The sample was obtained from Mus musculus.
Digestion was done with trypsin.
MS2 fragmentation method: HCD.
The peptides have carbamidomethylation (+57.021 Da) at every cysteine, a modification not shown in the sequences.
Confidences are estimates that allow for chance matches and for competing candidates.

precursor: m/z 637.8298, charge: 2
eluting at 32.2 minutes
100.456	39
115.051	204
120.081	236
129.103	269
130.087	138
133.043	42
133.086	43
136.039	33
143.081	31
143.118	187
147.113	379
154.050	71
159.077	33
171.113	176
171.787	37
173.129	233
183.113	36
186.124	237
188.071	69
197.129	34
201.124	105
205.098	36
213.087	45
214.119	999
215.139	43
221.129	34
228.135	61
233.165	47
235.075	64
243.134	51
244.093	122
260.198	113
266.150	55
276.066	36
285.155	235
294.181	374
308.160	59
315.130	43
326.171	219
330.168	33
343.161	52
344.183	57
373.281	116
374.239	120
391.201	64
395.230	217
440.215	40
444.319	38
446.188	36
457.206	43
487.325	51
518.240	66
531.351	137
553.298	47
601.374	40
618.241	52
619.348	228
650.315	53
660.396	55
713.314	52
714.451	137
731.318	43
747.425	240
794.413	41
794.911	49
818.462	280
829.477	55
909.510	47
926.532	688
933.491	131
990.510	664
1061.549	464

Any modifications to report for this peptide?
Yep: carbamylation on the N-terminus.

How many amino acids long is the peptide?
Peptide length = 13 residues.

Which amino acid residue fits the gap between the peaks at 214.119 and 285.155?
They sit 71.036 apart, and that matches alanine (A) (residue mass 71.037).

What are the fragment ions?
y1 +K 147.113; y2 +L 260.198; y3 +L 373.281; y4 +A 444.319; y5 +S 531.351; y6 +E 660.396; y7 +S 747.425; y8 +A 818.462; y9 +D 933.491; y10 +G 990.510; y11 +A 1061.549; b1 +[+43.0058]-A 115.051; b2 +V 214.119; b3 +A 285.155; b5 +GD 457.206; y1-H2O 129.103; y1-NH3 130.087; a2 186.124; VA-CO internal 143.118; AS internal 159.077; VA internal 171.113; VAG internal 228.135; AGD internal 244.093; AGDA internal 315.130; VAGD internal 343.161

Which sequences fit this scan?
[+43.0058]-AVAGDASESALLK (highly likely, 85%)